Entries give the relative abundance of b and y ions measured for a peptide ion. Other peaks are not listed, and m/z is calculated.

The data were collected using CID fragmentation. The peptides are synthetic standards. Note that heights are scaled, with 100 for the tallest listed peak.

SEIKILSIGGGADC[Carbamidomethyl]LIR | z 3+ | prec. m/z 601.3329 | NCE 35
m=175.119;h=16.67 <y1>
m=201.147;h=1.31 <y3(2+)>
m=217.082;h=11.37 <b2>
m=281.163;h=2.03 <y4(2+)>
m=286.176;h=0.89 <b5(2+)>
m=288.203;h=41.38 <y2>
m=330.166;h=6.62 <b3>
m=338.676;h=5.36 <y5(2+)>
m=374.195;h=13.57 <y6(2+)>
m=386.234;h=3.09 <b7(2+)>
m=401.287;h=19.21 <y3>
m=402.705;h=38.75 <y7(2+)>
m=431.216;h=68.07 <y8(2+)>
m=442.776;h=23.21 <b8(2+)>
m=458.261;h=3.75 <b4>
m=459.727;h=100.00 <y9(2+)>
m=471.287;h=38.84 <b9(2+)>
m=499.798;h=15.87 <b10(2+)>
m=516.269;h=29.54 <y10(2+)>
m=528.308;h=45.85 <b11(2+)>
m=559.785;h=47.09 <y11(2+)>
m=561.318;h=34.96 <y4>
m=563.827;h=63.18 <b12(2+)>
m=571.345;h=11.85 <b5>
m=616.327;h=3.71 <y12(2+)>
m=621.340;h=23.75 <b13(2+)>
m=672.869;h=4.44 <y13(2+)>
m=676.345;h=97.36 <y5>
m=684.429;h=38.11 <b6>
m=701.356;h=6.65 <b14(2+)>
m=736.916;h=12.15 <y14(2+)>
m=747.382;h=33.89 <y6>
m=757.898;h=46.07 <b15(2+)>
m=771.461;h=28.59 <b7>
m=793.458;h=57.03 <y15(2+)>
m=804.403;h=34.50 <y7>
m=814.440;h=63.96 <b16(2+)>
m=861.425;h=40.99 <y8>
m=884.545;h=56.64 <b8>
m=918.446;h=41.87 <y9>
m=941.567;h=27.61 <b9>
m=998.588;h=17.29 <b10>
m=1031.530;h=1.00 <y10>
m=1055.609;h=5.25 <b11>
m=1118.562;h=0.68 <y11>
m=1126.647;h=2.76 <b12>
m=1241.674;h=0.97 <b13>

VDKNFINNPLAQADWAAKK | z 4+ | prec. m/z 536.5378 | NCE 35
m=172.102;h=0.16 <b3(2+)>
m=209.145;h=0.22 <y4(2+)>
m=215.103;h=3.01 <b2>
m=229.124;h=1.83 <b4(2+)>
m=240.134;h=0.79 <y6(3+)>
m=275.208;h=0.36 <y2>
m=302.184;h=2.40 <y5(2+)>
m=306.500;h=0.22 <y8(3+)>
m=330.179;h=0.55 <y9(3+)>
m=343.198;h=1.05 <b3>
m=346.245;h=4.92 <y3>
m=359.200;h=7.91 <b6(2+)>
m=359.698;h=7.91 <y6(2+)>
m=367.873;h=2.07 <y10(3+)>
m=395.216;h=2.04 <y7(2+)>
m=416.222;h=10.26 <b7(2+)>
m=417.282;h=2.78 <y4>
m=438.238;h=5.42 <y12(3+)>
m=457.241;h=2.89 <b4>
m=459.246;h=6.73 <y8(2+)>
m=473.243;h=12.43 <b8(2+)>
m=476.253;h=10.86 <y13(3+)>
m=494.764;h=14.59 <y9(2+)>
m=551.306;h=6.94 <y10(2+)>
m=562.970;h=1.84 <y15(3+)>
m=578.311;h=3.08 <b10(2+)>
m=599.833;h=75.59 <y11(2+)>
m=603.361;h=8.22 <y5>
m=604.309;h=11.35 <b5>
m=613.830;h=9.68 <b11(2+)>
m=643.683;h=22.62 <y17(3+)>
m=656.854;h=24.15 <y12(2+)>
m=666.346;h=8.45 <b18(3+)>
m=677.859;h=17.40 <b12(2+)>
m=713.875;h=100.00 <y13(2+)>
m=717.393;h=7.28 <b6>
m=718.388;h=7.19 <y6>
m=770.418;h=3.94 <y14(2+)>
m=770.891;h=3.94 <b14(2+)>
m=789.425;h=2.20 <y7>
m=831.436;h=8.78 <b7>
m=843.952;h=1.33 <y15(2+)>
m=899.450;h=0.49 <b16(2+)>
m=900.973;h=1.81 <y16(2+)>
m=917.484;h=0.76 <y8>
m=934.968;h=0.39 <b17(2+)>
m=945.479;h=2.41 <b8>
m=988.521;h=0.68 <y9>
m=1022.534;h=0.15 <y18(2+)>
m=1101.605;h=0.19 <y10>
m=1155.616;h=0.10 <b10>
m=1198.658;h=0.04 <y11>
m=1354.711;h=0.03 <b12>

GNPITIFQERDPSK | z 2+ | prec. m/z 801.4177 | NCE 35
m=234.145;h=1.71 <y2>
m=269.124;h=2.28 <b3>
m=331.198;h=40.45 <y3>
m=382.208;h=2.50 <b4>
m=430.217;h=1.35 <y7(2+)>
m=446.225;h=2.87 <y4>
m=483.256;h=2.60 <b5>
m=560.293;h=2.41 <y9(2+)>
m=596.340;h=4.63 <b6>
m=602.326;h=18.92 <y5>
m=610.817;h=8.45 <y10(2+)>
m=636.323;h=1.53 <b11(2+)>
m=667.359;h=2.12 <y11(2+)>
m=715.886;h=86.33 <y12(2+)>
m=728.365;h=6.43 <b13(2+)>
m=731.368;h=13.32 <y6>
m=743.409;h=4.56 <b7>
m=772.907;h=7.93 <y13(2+)>
m=859.427;h=13.38 <y7>
m=871.467;h=2.11 <b8>
m=1000.510;h=3.66 <b9>
m=1006.495;h=45.83 <y8>
m=1119.579;h=19.14 <y9>
m=1156.611;h=7.31 <b10>
m=1220.627;h=32.42 <y10>
m=1271.638;h=100.00 <b11>
m=1333.711;h=2.38 <y11>
m=1368.691;h=1.21 <b12>
m=1430.764;h=1.37 <y12>
m=1455.723;h=5.94 <b13>

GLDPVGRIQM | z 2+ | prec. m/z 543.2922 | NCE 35
m=171.113;h=3.98 <b2>
m=278.117;h=5.35 <y2>
m=286.140;h=14.94 <b3>
m=348.195;h=0.79 <b7(2+)>
m=352.200;h=1.00 <y6(2+)>
m=383.193;h=1.85 <b4>
m=391.201;h=3.97 <y3>
m=400.726;h=100.00 <y7(2+)>
m=404.737;h=1.05 <b8(2+)>
m=458.239;h=50.39 <y8(2+)>
m=468.767;h=63.13 <b9(2+)>
m=482.261;h=9.76 <b5>
m=547.302;h=0.30 <y4>
m=604.324;h=16.61 <y5>
m=695.383;h=6.39 <b7>
m=703.392;h=3.94 <y6>
m=800.445;h=33.84 <y7>
m=808.468;h=14.55 <b8>
m=915.472;h=8.80 <y8>
m=936.526;h=11.29 <b9>

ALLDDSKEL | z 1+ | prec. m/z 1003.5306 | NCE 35
m=298.213;h=0.20 <b3>
m=389.239;h=5.47 <y3>
m=413.239;h=4.23 <b4>
m=476.271;h=12.36 <y4>
m=528.266;h=6.59 <b5>
m=591.298;h=8.64 <y5>
m=615.298;h=17.26 <b6>
m=706.325;h=8.42 <y6>
m=743.393;h=24.39 <b7>
m=819.409;h=10.03 <y7>
m=872.436;h=100.00 <b8>
m=932.494;h=0.49 <y8>

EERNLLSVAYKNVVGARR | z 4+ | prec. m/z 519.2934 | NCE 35
m=166.114;h=0.17 <y2(2+)>
m=175.119;h=9.12 <y1>
m=201.632;h=2.13 <y3(2+)>
m=208.100;h=0.98 <b3(2+)>
m=230.143;h=2.62 <y4(2+)>
m=259.092;h=1.09 <b2>
m=279.677;h=4.29 <y5(2+)>
m=300.523;h=2.55 <y8(3+)>
m=402.257;h=3.50 <y3>
m=415.194;h=13.59 <b3>
m=435.238;h=5.57 <b11(3+)>
m=459.279;h=25.44 <y4>
m=471.256;h=6.34 <b8(2+)>
m=473.253;h=1.90 <b12(3+)>
m=478.284;h=11.20 <y13(3+)>
m=506.275;h=7.06 <b13(3+)>
m=515.979;h=0.07 <y14(3+)>
m=529.237;h=14.23 <b4>
m=539.298;h=1.04 <b14(3+)>
m=553.993;h=2.15 <y15(3+)>
m=558.347;h=17.32 <y5>
m=588.306;h=2.29 <b10(2+)>
m=616.865;h=98.39 <y11(2+)>
m=642.321;h=100.00 <b5>
m=649.041;h=6.31 <y17(3+)>
m=652.354;h=56.01 <b11(2+)>
m=657.415;h=4.65 <y6>
m=709.375;h=13.95 <b12(2+)>
m=716.923;h=21.19 <y13(2+)>
m=755.405;h=45.65 <b6>
m=758.910;h=21.73 <b13(2+)>
m=771.458;h=3.00 <y7>
m=773.465;h=1.34 <y14(2+)>
m=808.444;h=3.12 <b14(2+)>
m=830.486;h=0.56 <y15(2+)>
m=836.954;h=0.66 <b15(2+)>
m=842.437;h=31.98 <b7>
m=872.473;h=0.76 <b16(2+)>
m=899.553;h=2.44 <y8>
m=908.537;h=0.51 <y16(2+)>
m=941.505;h=13.23 <b8>
m=950.524;h=0.03 <b17(2+)>
m=1012.542;h=8.92 <b9>
m=1062.617;h=0.29 <y9>
m=1175.605;h=4.12 <b10>
m=1303.700;h=0.10 <b11>

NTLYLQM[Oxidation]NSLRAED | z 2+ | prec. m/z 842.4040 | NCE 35
m=263.087;h=0.56 <y2>
m=329.182;h=3.67 <b3>
m=334.124;h=2.71 <y3>
m=476.214;h=0.30 <y8(2+)>
m=490.226;h=14.77 <y4>
m=492.245;h=4.53 <b4>
m=540.243;h=0.26 <y9(2+)>
m=603.310;h=3.73 <y5>
m=605.329;h=4.86 <b5>
m=675.845;h=43.02 <b11(2+)>
m=678.317;h=2.07 <y11(2+)>
m=690.342;h=4.32 <y6>
m=711.364;h=41.67 <b12(2+)>
m=733.388;h=3.13 <b6>
m=734.859;h=7.18 <y12(2+)>
m=775.885;h=100.00 <b13(2+)>
m=785.383;h=1.69 <y13(2+)>
m=804.385;h=5.85 <y7>
m=880.423;h=2.64 <b7>
m=951.420;h=8.21 <y8>
m=994.466;h=2.49 <b8>
m=1079.479;h=9.06 <y9>
m=1081.498;h=3.66 <b9>
m=1192.563;h=10.42 <y10>
m=1194.582;h=9.80 <b10>
m=1350.683;h=13.20 <b11>
m=1355.626;h=7.62 <y11>
m=1421.721;h=5.15 <b12>
m=1468.710;h=0.76 <y12>

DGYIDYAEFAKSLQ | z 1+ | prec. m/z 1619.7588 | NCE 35
m=449.203;h=0.18 <b4>
m=475.287;h=7.58 <y4>
m=546.325;h=17.18 <y5>
m=564.230;h=3.07 <b5>
m=693.393;h=21.07 <y6>
m=727.293;h=6.36 <b6>
m=798.330;h=11.05 <b7>
m=822.436;h=12.15 <y7>
m=893.473;h=15.28 <y8>
m=927.373;h=23.03 <b8>
m=1056.536;h=60.30 <y9>
m=1074.442;h=34.79 <b9>
m=1145.479;h=68.60 <b10>
m=1171.563;h=12.78 <y10>
m=1273.573;h=12.60 <b11>
m=1284.647;h=5.99 <y11>
m=1360.606;h=100.00 <b12>
m=1447.710;h=5.01 <y12>
m=1473.690;h=75.24 <b13>
m=1504.732;h=94.97 <y13>

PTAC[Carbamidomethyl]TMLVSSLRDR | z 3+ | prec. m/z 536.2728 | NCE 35
m=175.119;h=7.35 <y1>
m=199.108;h=4.81 <b2>
m=270.145;h=1.12 <b3>
m=280.169;h=0.47 <y4(2+)>
m=430.175;h=7.28 <b4>
m=446.247;h=0.60 <y3>
m=473.277;h=4.99 <y8(2+)>
m=559.331;h=3.34 <y4>
m=589.322;h=7.30 <y10(2+)>
m=646.363;h=4.69 <y5>
m=659.336;h=0.80 <b12(2+)>
m=662.264;h=2.44 <b6>
m=669.337;h=25.22 <y11(2+)>
m=704.855;h=100.00 <y12(2+)>
m=716.850;h=8.25 <b13(2+)>
m=733.395;h=2.47 <y6>
m=755.379;h=55.37 <y13(2+)>
m=775.348;h=1.31 <b7>
m=832.464;h=0.66 <y7>
m=874.416;h=0.68 <b8>
m=945.548;h=1.68 <y8>
m=961.448;h=3.08 <b9>
m=1317.665;h=0.12 <b12>
m=1337.666;h=0.12 <y11>